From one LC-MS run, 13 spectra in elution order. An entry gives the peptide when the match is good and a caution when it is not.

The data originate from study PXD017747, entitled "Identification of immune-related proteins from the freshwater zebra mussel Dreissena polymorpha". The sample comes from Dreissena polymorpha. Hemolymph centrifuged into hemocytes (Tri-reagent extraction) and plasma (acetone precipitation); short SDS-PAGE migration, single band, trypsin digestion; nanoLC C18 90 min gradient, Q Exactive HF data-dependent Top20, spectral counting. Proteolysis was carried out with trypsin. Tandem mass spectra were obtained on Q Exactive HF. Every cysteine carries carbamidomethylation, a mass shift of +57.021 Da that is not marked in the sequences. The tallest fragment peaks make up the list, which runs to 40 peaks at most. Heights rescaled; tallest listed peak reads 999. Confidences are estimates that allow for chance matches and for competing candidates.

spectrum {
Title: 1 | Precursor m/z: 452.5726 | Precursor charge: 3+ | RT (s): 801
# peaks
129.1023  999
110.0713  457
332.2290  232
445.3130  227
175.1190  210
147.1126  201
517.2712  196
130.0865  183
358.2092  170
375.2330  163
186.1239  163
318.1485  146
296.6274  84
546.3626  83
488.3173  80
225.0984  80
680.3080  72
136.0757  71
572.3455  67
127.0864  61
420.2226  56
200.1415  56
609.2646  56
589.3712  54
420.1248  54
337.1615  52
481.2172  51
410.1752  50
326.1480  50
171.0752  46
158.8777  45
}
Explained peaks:
| m/z | ion |
|---|---|
| 110.0713 | imm H |
| 129.1023 | y1-H2O |
| 130.0865 | y1-NH3 |
| 147.1126 | y1 |
| 296.6274 | b6-NH3(2+) |
| 337.1615 | b3 |
| 358.2092 | y3-NH3 |
| 375.2330 | y3 |
| 410.1752 | HSAN internal |
| 488.3173 | y4 |
| 572.3455 | y5-NH3 |
| 589.3712 | y5 |
| 609.2646 | b6 |
| 680.3080 | b7 |
Peptide matches:
- AQHSANASTLGK(carb)K (very likely)
Share of listed intensity explained: 60%
Taxon: Dreissena polymorpha
Stretches of unproven order: A1-H3, S4-N6, G11-K12

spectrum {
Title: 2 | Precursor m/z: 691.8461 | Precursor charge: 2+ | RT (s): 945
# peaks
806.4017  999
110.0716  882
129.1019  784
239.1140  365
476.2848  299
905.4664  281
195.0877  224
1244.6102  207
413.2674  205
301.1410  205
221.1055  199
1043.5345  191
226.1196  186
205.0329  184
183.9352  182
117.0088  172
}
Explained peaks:
| m/z | ion |
|---|---|
| 110.0716 | imm H |
| 221.1055 | b2-H2O |
| 239.1140 | b2 |
| 476.2848 | y4 |
| 806.4017 | y8 |
| 905.4664 | y9 |
| 1244.6102 | y12 |
Peptide matches:
- HTTHVGTGDITSR isolated at M+1 (very likely)
Share of listed intensity explained: 58%
Taxon: Dreissena polymorpha
Stretches of unproven order: T3-H4, G6-D9, I10-R13

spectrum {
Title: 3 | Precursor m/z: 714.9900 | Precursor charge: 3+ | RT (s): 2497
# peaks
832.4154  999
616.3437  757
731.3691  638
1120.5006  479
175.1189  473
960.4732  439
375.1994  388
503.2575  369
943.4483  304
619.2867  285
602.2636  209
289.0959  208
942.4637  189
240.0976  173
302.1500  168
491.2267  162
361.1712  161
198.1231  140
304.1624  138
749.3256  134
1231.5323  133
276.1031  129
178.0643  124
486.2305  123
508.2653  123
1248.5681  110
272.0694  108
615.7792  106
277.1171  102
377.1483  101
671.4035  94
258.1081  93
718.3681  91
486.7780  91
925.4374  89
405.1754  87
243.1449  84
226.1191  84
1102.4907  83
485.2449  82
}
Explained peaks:
| m/z | ion |
|---|---|
| 175.1189 | y1 |
| 226.1191 | b2-NH3 |
| 240.0976 | EQ-H2O internal |
| 243.1449 | b2 |
| 258.1081 | EQ internal |
| 276.1031 | M(ox)Q internal |
| 277.1171 | FE internal |
| 289.0959 | QC internal |
| 304.1624 | y2 |
| 375.1994 | y3 |
| 377.1483 | TM(ox)Q internal |
| 405.1754 | QFE internal |
| 485.2449 | y4-H2O |
| 486.2305 | y4-NH3 |
| 491.2267 | b4 |
| 503.2575 | y4 |
| 602.2636 | b5-NH3 |
| 615.7792 | y10-H2O(2+) |
| 616.3437 | y5 |
| 619.2867 | b5 |
| 731.3691 | y6 |
| 749.3256 | b6-NH3 |
| 832.4154 | y7 |
| 942.4637 | y8-H2O |
| 943.4483 | y8-NH3 |
| 960.4732 | y8 |
| 1102.4907 | y9-H2O |
| 1120.5006 | y9 |
| 1231.5323 | y10-NH3 |
| 1248.5681 | y10 |
Peptide matches:
- K(carb)ATM(ox)QFEQCQTDLQAER (toss-up)
- (carb)-KATM(ox)QFEQCQTDLQAER (long shot)
Taxon: Dreissena polymorpha

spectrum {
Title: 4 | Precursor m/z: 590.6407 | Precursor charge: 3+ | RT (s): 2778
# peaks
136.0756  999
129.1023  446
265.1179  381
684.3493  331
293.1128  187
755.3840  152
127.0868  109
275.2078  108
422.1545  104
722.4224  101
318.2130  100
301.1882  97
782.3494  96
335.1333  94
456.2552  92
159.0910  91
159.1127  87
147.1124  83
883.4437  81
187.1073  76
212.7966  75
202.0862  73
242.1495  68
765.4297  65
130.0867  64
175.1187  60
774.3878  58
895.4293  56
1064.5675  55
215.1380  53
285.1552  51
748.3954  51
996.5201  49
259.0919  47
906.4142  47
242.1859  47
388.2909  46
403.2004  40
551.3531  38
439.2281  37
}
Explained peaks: none made
Peptide matches: none found

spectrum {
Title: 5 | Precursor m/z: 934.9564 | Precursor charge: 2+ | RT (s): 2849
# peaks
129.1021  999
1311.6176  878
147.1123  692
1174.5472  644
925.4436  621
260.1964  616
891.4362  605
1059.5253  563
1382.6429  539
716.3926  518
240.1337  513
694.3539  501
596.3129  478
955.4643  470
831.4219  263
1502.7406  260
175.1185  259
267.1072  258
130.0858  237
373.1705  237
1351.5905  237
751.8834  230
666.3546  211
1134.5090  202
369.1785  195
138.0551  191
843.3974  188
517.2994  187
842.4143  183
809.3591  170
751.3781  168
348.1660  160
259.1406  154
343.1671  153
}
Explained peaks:
| m/z | ion |
|---|---|
| 129.1021 | y1-H2O |
| 130.0858 | y1-NH3 |
| 147.1123 | y1 |
| 240.1337 | b2-H2O |
| 260.1964 | y2 |
| 373.1705 | b3 |
| 517.2994 | y4 |
| 666.3546 | a6 |
| 694.3539 | b6 |
| 716.3926 | y6 |
| 831.4219 | y7 |
| 925.4436 | precursor-H2O(2+) |
| 1059.5253 | y9 |
| 1134.5090 | b10-H2O |
| 1174.5472 | y10 |
| 1311.6176 | y11 |
| 1351.5905 | b12 |
| 1382.6429 | y12 |
Peptide matches:
- EKDLAHDLDDAQQELK isolated at M+1 (near certain)
Share of listed intensity explained: 68%
Taxon: Dreissena polymorpha
Stretches of unproven order: E1-D3, L8-D9, A11-Q12, Q13-E14

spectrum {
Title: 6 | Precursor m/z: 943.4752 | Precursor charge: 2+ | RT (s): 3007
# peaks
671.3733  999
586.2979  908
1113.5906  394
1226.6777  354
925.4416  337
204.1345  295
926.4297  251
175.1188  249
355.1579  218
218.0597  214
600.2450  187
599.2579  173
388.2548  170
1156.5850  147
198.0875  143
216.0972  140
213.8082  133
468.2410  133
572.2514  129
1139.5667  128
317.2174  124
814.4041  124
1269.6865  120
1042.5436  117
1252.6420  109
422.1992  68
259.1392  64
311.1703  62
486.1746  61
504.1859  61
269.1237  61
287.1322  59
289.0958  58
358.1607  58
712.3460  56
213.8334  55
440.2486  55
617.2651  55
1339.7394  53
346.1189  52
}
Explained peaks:
| m/z | ion |
|---|---|
| 198.0875 | NT-H2O internal |
| 204.1345 | y2 |
| 216.0972 | NT internal |
| 218.0597 | b2 |
| 269.1237 | ANT-H2O internal |
| 287.1322 | ANT internal |
| 289.0958 | b3 |
| 317.2174 | y3 |
| 346.1189 | CAN internal |
| 355.1579 | PGEA internal |
| 388.2548 | y4 |
| 468.2410 | PGEAI internal |
| 486.1746 | b5-H2O |
| 504.1859 | b5 |
| 599.2579 | b6-H2O |
| 600.2450 | b6-NH3 |
| 617.2651 | b6 |
| 671.3733 | y7 |
| 712.3460 | b7-H2O |
| 1139.5667 | y11-NH3 |
| 1156.5850 | y11 |
| 1252.6420 | y12-NH3 |
| 1269.6865 | y12 |
Peptide matches:
- GCANTIIAENK(carb)PGEAIGK (likely)

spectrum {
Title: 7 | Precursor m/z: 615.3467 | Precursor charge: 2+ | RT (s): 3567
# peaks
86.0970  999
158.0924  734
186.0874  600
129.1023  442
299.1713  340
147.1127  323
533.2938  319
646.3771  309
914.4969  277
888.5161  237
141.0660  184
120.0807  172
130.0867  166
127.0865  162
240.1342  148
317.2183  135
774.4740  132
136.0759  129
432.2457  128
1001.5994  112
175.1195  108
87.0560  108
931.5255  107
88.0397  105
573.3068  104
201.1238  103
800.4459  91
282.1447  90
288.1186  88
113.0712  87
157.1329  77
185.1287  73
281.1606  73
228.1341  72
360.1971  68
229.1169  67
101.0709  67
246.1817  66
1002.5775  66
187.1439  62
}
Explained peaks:
| m/z | ion |
|---|---|
| 86.0970 | imm L/I |
| 87.0560 | a1 |
| 88.0397 | imm D |
| 129.1023 | y1-H2O |
| 130.0867 | y1-NH3 |
| 147.1127 | y1 |
| 157.1329 | AL-CO internal |
| 158.0924 | a2 |
| 185.1287 | AL internal |
| 186.0874 | b2 |
| 228.1341 | LN internal |
| 246.1817 | y2 |
| 281.1606 | b3-H2O |
| 282.1447 | b3-NH3 |
| 288.1186 | TDA internal |
| 299.1713 | b3 |
| 317.2183 | y3 |
| 432.2457 | y4 |
| 533.2938 | y5 |
| 646.3771 | y6 |
| 800.4459 | y7-NH3 |
| 914.4969 | y8-NH3 |
| 931.5255 | y8 |
Peptide matches:
- NALNK(carb)LTDAVK (likely)

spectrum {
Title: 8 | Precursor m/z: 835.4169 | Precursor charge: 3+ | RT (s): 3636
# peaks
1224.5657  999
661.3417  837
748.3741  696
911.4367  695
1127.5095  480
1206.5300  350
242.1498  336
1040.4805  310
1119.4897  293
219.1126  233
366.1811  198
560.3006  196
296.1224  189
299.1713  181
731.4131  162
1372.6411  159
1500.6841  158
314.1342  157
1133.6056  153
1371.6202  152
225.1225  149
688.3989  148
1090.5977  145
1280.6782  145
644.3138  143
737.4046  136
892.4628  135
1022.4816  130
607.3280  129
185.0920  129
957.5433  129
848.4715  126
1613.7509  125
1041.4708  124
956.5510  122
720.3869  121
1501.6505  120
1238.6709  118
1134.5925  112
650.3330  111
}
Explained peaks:
| m/z | ion |
|---|---|
| 185.0920 | PS internal |
| 225.1225 | b2-NH3 |
| 242.1498 | b2 |
| 296.1224 | PSE-H2O internal |
| 299.1713 | b3 |
| 314.1342 | PSE internal |
| 366.1811 | y6-NH3(2+) |
| 644.3138 | y5-NH3 |
| 661.3417 | y5 |
| 748.3741 | y6 |
| 911.4367 | y7 |
| 1040.4805 | y8 |
| 1127.5095 | y9 |
| 1133.6056 | b10 |
| 1224.5657 | y10 |
| 1280.6782 | b11 |
| 1371.6202 | y11 |
| 1500.6841 | y12 |
| 1613.7509 | y13 |
Peptide matches:
- IQGVGQHK(carb)IEFPSEYSPNRFQ (very likely)
Share of listed intensity explained: 65%
Taxon: Dreissena polymorpha
Stretches of unproven order: I1-Q2, V4-K8, P17-Q21

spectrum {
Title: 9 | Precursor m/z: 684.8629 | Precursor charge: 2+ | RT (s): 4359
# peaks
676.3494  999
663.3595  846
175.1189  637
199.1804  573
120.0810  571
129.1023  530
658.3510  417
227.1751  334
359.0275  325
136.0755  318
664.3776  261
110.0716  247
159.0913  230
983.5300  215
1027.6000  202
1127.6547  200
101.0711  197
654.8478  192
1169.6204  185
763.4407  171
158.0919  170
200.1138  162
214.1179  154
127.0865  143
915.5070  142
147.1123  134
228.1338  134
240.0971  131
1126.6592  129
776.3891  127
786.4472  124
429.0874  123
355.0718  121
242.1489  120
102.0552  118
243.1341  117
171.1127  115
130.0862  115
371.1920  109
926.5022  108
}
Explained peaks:
| m/z | ion |
|---|---|
| 120.0810 | imm F |
| 136.0755 | imm Y |
| 158.0919 | y1-NH3 |
| 159.0913 | imm W |
| 171.1127 | VA internal |
| 175.1189 | y1 |
| 200.1138 | b1 |
| 664.3776 | y6 |
| 676.3494 | precursor-NH3(2+) |
| 763.4407 | y7 |
| 776.3891 | b6 |
| 926.5022 | y8 |
| 983.5300 | y9 |
| 1169.6204 | y10 |
Peptide matches:
- (carb)-RWGYVAFTAVR (very likely)
Share of listed intensity explained: 42%
Taxon: Dreissena polymorpha
Stretches of unproven order: F7-V10

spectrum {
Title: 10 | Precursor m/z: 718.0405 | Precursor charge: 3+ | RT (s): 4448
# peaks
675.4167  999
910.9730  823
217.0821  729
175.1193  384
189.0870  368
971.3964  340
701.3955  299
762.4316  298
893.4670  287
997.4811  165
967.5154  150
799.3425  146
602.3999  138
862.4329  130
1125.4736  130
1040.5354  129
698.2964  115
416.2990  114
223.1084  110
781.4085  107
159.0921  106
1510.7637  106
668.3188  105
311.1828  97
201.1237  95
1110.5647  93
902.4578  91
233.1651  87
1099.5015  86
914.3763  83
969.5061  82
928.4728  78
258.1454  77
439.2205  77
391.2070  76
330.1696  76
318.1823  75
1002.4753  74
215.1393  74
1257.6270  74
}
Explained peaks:
| m/z | ion |
|---|---|
| 175.1193 | y1 |
| 189.0870 | a2 |
| 217.0821 | b2 |
| 311.1828 | PGR internal |
| 330.1696 | b3 |
| 416.2990 | y3 |
| 602.3999 | y5 |
| 668.3188 | PGRPME internal |
| 762.4316 | y6 |
| 893.4670 | y7 |
| 902.4578 | y15-NH3(2+) |
| 910.9730 | y15(2+) |
| 967.5154 | y16(2+) |
| 997.4811 | b9 |
| 1040.5354 | y8 |
| 1110.5647 | b10 |
| 1257.6270 | b11 |
| 1510.7637 | y12 |
Peptide matches:
- SELPGRPMELFMCSVLKR isolated at M+2 (near certain)
Share of listed intensity explained: 55%
Taxon: Dreissena polymorpha
Stretches of unproven order: S1-E2, P4-R6, P7-E9, S14-V15, L16-K17

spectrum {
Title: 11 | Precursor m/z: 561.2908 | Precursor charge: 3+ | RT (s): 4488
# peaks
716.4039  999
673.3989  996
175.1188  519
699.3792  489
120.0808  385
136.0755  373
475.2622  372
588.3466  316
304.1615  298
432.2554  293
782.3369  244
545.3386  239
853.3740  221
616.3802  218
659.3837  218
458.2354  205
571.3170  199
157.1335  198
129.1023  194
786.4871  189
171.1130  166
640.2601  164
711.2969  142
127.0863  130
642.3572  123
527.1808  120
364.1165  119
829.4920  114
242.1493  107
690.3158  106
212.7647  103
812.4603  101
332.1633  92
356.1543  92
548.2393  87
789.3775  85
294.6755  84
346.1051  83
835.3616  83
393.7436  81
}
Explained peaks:
| m/z | ion |
|---|---|
| 136.0755 | imm Y |
| 171.1130 | LG internal |
| 175.1188 | y1 |
| 242.1493 | ALG internal |
| 294.6755 | y4(2+) |
| 304.1615 | y2 |
| 332.1633 | M(ox)IA internal |
| 346.1051 | SEM(ox)-H2O internal |
| 364.1165 | SEM(ox) internal |
| 458.2354 | y3-NH3 |
| 475.2622 | y3 |
| 527.1808 | b4 |
| 571.3170 | y4-NH3 |
| 588.3466 | y4 |
| 640.2601 | b5 |
| 642.3572 | y5-NH3 |
| 659.3837 | y5 |
| 699.3792 | y6-NH3 |
| 711.2969 | b6 |
| 716.4039 | y6 |
| 782.3369 | b7 |
| 789.3775 | b8-CH4SO |
| 812.4603 | y7-NH3 |
| 829.4920 | y7 |
| 835.3616 | b8-H2O |
| 853.3740 | b8 |
Peptide matches:
- YSEM(ox)IAAALGALK(carb)ER (very likely)
Share of listed intensity explained: 65%
Stretches of unproven order: Y1-M4

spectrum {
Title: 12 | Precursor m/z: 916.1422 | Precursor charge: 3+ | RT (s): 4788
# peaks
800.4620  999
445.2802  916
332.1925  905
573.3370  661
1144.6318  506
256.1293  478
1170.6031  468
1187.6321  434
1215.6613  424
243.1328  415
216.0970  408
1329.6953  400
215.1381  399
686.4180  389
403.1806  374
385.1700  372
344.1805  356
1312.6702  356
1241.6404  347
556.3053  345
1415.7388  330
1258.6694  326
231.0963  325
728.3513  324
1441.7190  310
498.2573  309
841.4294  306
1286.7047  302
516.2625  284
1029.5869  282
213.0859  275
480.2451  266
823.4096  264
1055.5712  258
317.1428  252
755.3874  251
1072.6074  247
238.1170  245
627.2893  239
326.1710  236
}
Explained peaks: none made
Peptide matches: no confident match

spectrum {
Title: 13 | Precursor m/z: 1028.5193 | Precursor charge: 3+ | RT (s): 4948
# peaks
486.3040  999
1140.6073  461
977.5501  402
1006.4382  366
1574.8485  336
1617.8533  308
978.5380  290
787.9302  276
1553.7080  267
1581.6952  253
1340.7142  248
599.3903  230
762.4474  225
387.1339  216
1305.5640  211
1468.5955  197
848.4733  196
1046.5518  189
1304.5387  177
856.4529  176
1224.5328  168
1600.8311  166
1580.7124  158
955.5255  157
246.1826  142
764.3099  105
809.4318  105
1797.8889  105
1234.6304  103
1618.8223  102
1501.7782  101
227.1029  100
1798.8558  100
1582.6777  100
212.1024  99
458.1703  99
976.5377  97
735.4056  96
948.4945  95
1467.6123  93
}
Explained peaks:
| m/z | ion |
|---|---|
| 387.1339 | PEC internal |
| 458.1703 | PECA internal |
| 486.3040 | y4 |
| 599.3903 | y5 |
| 762.4474 | y6 |
| 856.4529 | b9 |
| 955.5255 | b10 |
| 977.5501 | y8 |
| 1140.6073 | y9 |
| 1340.7142 | y11 |
| 1797.8889 | y15 |
Peptide matches:
- AGIQSSQLAVSLEPECASLYSQYLPLTR isolated at M+2 (very likely)
Share of listed intensity explained: 40%
Taxon: Dreissena polymorpha
Stretches of unproven order: A1-A9, S11-E13, P14-A17, S18-L19, S21-Q22, P25-R28